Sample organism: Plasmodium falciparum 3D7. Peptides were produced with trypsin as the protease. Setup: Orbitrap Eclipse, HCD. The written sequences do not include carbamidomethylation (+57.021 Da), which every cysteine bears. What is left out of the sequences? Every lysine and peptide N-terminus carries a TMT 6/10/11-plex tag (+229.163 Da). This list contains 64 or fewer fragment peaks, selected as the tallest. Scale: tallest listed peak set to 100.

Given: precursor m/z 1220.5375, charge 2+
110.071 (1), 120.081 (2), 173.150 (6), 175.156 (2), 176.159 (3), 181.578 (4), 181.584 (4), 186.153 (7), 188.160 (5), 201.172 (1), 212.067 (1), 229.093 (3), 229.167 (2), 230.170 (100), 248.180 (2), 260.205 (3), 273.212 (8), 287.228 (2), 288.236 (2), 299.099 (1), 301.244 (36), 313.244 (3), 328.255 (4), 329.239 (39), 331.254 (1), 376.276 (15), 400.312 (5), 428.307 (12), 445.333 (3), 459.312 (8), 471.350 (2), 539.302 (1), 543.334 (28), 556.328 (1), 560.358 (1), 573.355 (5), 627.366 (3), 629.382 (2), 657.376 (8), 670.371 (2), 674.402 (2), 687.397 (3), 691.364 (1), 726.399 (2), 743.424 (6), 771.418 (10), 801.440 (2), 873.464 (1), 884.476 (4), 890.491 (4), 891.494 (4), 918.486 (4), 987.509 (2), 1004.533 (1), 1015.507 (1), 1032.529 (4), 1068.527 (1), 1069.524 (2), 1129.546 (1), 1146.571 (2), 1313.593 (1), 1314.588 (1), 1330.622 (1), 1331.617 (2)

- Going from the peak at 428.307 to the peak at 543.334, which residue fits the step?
  The step is 115.027; aspartate (D) has residue mass 115.027 and matches it.

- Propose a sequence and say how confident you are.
  VVDNNFNNS[Phospho]DM[Oxidation]NNNM[Oxidation]K (near certain)

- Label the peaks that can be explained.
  {"120.081": "immonium F", "229.093": "internal-NN", "230.170": "whole tag", "301.244": "a1", "329.239": "b1", "376.276": "y1", "400.312": "a2", "428.307": "b2", "459.312": "y2-64", "543.334": "b3", "573.355": "y3-64", "629.382": "a4", "657.376": "b4", "687.397": "y4-64", "743.424": "a5", "771.418": "b5", "801.440": "y5-64", "890.491": "a6", "891.494": "a6+i", "918.486": "b6", "1004.533": "a7", "1015.507": "b7-17", "1032.529": "b7", "1129.546": "b8-17", "1146.571": "b8", "1330.622": "b10-98", "1331.617": "b10-98+i"}

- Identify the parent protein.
  RNA-binding protein, putative (PF3D7_1110400, Q8IIQ7), residues 117 to 132.

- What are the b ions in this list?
  b1, b2, b3, b4, b5, b6, b7 and b8.

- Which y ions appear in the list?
  y1.